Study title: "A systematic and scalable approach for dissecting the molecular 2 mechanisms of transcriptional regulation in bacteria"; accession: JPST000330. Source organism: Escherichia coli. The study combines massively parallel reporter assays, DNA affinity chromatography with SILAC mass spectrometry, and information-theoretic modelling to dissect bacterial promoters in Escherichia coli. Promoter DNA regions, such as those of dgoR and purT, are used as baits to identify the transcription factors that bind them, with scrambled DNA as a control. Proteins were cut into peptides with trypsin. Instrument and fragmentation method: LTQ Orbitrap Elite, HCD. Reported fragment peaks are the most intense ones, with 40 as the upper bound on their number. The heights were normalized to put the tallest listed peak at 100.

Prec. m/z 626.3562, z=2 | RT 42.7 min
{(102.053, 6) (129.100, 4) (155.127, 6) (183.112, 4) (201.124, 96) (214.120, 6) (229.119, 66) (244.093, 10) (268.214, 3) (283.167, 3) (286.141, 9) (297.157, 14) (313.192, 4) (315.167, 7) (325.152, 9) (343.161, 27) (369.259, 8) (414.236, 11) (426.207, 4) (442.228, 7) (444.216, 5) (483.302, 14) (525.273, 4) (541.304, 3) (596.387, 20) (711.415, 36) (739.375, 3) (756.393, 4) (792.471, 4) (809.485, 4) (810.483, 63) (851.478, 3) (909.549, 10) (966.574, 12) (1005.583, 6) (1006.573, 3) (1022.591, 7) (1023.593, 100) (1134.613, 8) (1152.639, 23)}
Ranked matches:
  VEGGVVDLNTLK[+8.0142] (prob. 99%)
Modifications: a heavy SILAC label on K12
Elemental formula: C48[13C]6H94N12[15N]2O19
Precursor error: +1.3 ppm
Intensity explained: 90%
Bonds covered: 11 of 11
Protein: Large ribosomal subunit protein uL15 (rplO, P66072)
Position in protein: 85-96
Protein's organism: Escherichia coli
Measured neutral mass: 1250.698 Da
Residues the ladder does not order: none
Labelled peaks:
m/z 155.127: y1+
m/z 268.214: y2+
m/z 369.259: y3+
m/z 483.302: y4+
m/z 596.387: y5+
m/z 711.415: y6+
m/z 810.483: y7+
m/z 909.549: y8+
m/z 966.574: y9+
m/z 1023.593: y10+
m/z 1152.639: y11+
m/z 229.119: b2+
m/z 286.141: b3+
m/z 343.161: b4+
m/z 442.228: b5+
m/z 541.304: b6+
m/z 792.471: y7-H2O+
m/z 1005.583: y10-H2O+
m/z 1006.573: y10-NH3+
m/z 325.152: b4-H2O+
m/z 201.124: a2+
m/z 315.167: a4+
m/z 414.236: a5+
m/z 214.120: int(GGV)
m/z 244.093: int(EGG)
m/z 313.192: int(GGVV)
m/z 444.216: int(DLNT)
m/z 102.053: imm(E)